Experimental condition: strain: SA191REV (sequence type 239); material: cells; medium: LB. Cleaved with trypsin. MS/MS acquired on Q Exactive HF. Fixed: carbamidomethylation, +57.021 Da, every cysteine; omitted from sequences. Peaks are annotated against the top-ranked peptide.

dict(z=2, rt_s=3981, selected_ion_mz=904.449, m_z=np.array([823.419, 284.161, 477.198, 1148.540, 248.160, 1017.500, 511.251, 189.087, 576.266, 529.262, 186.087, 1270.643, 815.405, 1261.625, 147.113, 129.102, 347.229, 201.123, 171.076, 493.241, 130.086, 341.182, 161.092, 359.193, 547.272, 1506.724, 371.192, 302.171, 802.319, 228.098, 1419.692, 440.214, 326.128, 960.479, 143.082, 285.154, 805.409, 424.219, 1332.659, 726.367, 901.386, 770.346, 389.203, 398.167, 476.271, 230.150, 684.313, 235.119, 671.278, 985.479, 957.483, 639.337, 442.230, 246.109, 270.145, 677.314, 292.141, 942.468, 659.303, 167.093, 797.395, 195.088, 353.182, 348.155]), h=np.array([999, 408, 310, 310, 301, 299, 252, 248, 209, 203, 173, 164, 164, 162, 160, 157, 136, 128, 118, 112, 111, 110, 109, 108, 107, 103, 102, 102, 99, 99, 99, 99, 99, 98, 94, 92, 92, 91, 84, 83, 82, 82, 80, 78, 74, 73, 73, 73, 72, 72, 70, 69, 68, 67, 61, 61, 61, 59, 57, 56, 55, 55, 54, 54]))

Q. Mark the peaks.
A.
y1+ +K 147.113
y2+ +T 248.160
y3+ +V 347.229
y4+ +E 476.271
y5+ +Y 639.337
y6+ +S 726.367
y7+ +P 823.419
y8+ +H 960.479
y9+ +G 1017.500
y10+ +M 1148.540
y11+ +I 1261.625
y12+ +A 1332.659
y13+ +S 1419.692
y14+ +S 1506.724
b2+ +ST 189.087
b3+ +L 302.171
b4+ +S 389.203
b6+ +SA 547.272
b10+ 985.479
b10++ 493.241
y1-H2O+ 129.102
y1-NH3+ 130.086
y2-H2O+ 230.150
y7-H2O+ 805.409
y8-H2O+ 942.468
b2-H2O+ 171.076
b3-H2O+ 284.161
b4-H2O+ 371.192
b6-H2O+ 529.262
a2+ 161.092
a10+ 957.483
GH-CO internal 167.093
GH internal 195.088
LS internal 201.123
SSA-H2O internal 228.098
HP internal 235.119
SSA internal 246.109
GHP internal 292.141
MGH internal 326.128
PSY internal 348.155
LSSA internal 359.193
PSYE internal 477.198
PSYEV internal 576.266
PSYEVT internal 677.314

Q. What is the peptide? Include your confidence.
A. STLSSAIMGHPSYEVTK
P(correct): 99%

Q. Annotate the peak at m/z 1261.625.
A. The ion observed at m/z 1261.625 is y11+. It represents the last 11 residues (IMGHPSYEVTK), charge 1+.

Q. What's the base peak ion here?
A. The peak at m/z 823.419 is y7+: the last 7 residues (PSYEVTK), charge 1+.

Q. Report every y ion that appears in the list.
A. y1, y2, y3, y4, y5, y6, y7, y8, y9, y10, y11, y12, y13 and y14.